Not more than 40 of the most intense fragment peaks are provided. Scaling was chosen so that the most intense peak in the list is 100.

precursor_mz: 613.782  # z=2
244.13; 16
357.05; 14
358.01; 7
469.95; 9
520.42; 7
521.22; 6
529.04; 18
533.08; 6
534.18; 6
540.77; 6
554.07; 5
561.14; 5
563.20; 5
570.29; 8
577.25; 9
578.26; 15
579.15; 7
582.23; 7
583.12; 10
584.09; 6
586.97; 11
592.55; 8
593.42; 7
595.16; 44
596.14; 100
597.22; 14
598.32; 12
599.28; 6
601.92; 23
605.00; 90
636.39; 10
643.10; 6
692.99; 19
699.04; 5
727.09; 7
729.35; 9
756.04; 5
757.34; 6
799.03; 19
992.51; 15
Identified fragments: 529.04: y(5), 729.35: y(7), 992.51: y(10), 578.26: y(11)(2+), 469.95: a(5), 583.12: a(6), 605.00: precursor-H2O(2+)
Match: AYGGC(mmts)LSPN(deam)AVK, more likely than not, 65%

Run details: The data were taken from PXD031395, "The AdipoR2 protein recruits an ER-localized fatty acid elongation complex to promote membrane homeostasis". Species in the dataset: Caenorhabditis elegans and Homo sapiens. Enzyme used for proteolysis: trypsin. Precursor fragmentation: CID. Fragment tolerance: 0.5 m/z.